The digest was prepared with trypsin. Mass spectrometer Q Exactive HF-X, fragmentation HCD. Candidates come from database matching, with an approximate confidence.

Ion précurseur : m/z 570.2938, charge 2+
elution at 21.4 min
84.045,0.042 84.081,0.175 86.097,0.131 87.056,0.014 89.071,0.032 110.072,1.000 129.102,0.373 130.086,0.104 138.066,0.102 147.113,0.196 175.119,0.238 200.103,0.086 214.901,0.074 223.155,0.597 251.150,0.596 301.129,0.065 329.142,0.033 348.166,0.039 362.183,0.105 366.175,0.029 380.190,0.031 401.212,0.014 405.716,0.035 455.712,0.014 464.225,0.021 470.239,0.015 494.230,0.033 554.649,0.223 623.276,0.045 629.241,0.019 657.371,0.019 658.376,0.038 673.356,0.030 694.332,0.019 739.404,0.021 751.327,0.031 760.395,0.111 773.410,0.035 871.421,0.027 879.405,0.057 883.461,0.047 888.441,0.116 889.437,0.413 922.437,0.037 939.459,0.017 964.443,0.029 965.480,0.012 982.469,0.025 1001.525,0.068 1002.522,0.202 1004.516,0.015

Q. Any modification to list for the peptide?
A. No.

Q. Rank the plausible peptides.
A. HLESSPVSQR
Conf.: 99%

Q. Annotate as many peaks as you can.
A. 84.05 (imm(E-H2O)); 86.10 (imm(L/I)); 110.07 (imm(H)); 175.12 (y1); 223.16 (a2); 251.15 (b2); 362.18 (b3-H2O); 380.19 (b3); 760.40 (y7); 871.42 (y8-H2O); 889.44 (y8); 1002.52 (y9)

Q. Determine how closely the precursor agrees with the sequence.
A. Calc. m/z 570.2938, error 0.0 ppm.

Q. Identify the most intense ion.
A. The ion imm(H) gives the peak at m/z 110.072; it corresponds to the immonium ion of histidine.

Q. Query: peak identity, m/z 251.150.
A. Assignment for m/z 251.150: b2, i.e. the first 2 residues (HL), charge 1+.

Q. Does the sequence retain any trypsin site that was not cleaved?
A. Missed sites: 0.